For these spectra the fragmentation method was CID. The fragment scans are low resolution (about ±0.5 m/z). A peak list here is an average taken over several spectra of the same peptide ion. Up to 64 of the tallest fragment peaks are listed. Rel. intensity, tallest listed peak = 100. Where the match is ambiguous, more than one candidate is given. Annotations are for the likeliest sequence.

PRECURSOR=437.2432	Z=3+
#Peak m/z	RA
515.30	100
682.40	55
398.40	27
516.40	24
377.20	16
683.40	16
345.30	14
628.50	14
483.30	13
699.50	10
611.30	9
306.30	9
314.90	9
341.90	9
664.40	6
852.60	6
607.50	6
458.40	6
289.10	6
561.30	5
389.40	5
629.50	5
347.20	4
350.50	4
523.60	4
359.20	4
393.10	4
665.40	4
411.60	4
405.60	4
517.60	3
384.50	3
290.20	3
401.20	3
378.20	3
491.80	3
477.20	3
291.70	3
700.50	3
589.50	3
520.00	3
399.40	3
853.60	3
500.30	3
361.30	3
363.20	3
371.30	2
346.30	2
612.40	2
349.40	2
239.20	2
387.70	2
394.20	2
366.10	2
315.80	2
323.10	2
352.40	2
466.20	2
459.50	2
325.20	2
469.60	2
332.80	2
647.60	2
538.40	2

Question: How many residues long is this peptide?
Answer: Residue count: 12.

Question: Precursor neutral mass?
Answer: 1308.708 Da, found by subtracting 1.00728 from the m/z and multiplying the difference by 3.

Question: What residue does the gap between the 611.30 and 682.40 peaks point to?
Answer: Between the peaks lies a gap of 71.10, matching alanine (A), for which the residue mass is 71.04.

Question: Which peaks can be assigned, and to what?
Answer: 314.90 (y(6)++) | 341.90 (b(6)++) | 345.30 (y(3)+) | 398.40 (b(7)++) | 458.40 (y(4)+) | 459.50 (y(4)+ iso1) | 483.30 (b(4)+) | 515.30 (y(5)+) | 516.40 (y(5)+ iso1) | 611.30 (b(5)+) | 612.40 (b(5)+ iso1) | 628.50 (y(6)+) | 629.50 (y(6)+ iso1) | 682.40 (b(6)+) | 683.40 (b(6)+ iso1) | 699.50 (y(7)+) | 700.50 (y(7)+ iso1)

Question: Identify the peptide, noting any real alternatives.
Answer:
1. TSFFQALGIPTK, almost certain

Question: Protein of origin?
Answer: Large ribosomal subunit protein uL10 (rpp0, O74864), residues 133 to 144.

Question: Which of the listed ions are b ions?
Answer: b4, b5, b6 and b7.